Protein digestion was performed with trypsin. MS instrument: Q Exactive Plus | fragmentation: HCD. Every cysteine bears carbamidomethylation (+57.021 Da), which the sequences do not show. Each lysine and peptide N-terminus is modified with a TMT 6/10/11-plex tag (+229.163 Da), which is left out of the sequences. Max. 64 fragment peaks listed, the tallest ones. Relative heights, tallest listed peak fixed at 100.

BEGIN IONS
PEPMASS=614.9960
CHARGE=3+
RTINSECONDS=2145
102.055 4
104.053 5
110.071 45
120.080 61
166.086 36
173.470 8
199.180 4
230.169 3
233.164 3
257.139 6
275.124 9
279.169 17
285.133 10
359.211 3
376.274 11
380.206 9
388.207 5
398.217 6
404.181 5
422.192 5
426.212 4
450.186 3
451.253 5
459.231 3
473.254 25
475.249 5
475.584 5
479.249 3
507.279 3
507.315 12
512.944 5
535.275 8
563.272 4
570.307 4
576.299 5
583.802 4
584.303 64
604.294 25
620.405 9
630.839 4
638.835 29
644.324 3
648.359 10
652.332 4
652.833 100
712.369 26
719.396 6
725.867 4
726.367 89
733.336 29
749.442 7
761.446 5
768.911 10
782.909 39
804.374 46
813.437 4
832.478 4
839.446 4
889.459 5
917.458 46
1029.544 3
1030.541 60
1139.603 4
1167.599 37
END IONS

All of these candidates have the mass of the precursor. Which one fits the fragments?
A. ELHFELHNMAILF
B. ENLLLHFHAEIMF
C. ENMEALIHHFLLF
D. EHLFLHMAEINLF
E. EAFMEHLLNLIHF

ENMEALIHHFLLF (C). b and y ions that find a matching peak: 6 for A, 4 for B, 16 for C, 5 for D and 3 for E.

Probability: 0.99
Annotated peaks: {"652.833": "b(9)²⁺", "726.367": "b(10)²⁺", "584.303": "b(8)²⁺", "120.080": "immonium F", "1030.541": "b(7)", "917.458": "b(6)", "804.374": "b(5)", "110.071": "immonium H", "782.909": "b(11)²⁺", "1167.599": "b(8)", "166.086": "y(1)", "733.336": "b(4)", "473.254": "b(2)", "604.294": "b(3)", "279.169": "y(2)", "285.133": "int(HF)", "275.124": "int(HH)", "535.275": "int(IHHF)", "257.139": "int(HF-CO)", "398.217": "int(HFL)", "104.053": "immonium M", "576.299": "a(3)", "889.459": "a(6)", "422.192": "int(HHF)", "388.207": "int(IHH)", "102.055": "immonium E", "839.446": "b(12)²⁺", "1139.603": "a(8)", "813.437": "y(6)", "644.324": "b(9)-NH3²⁺", "230.169": "cleaved tag", "359.211": "b(1)"}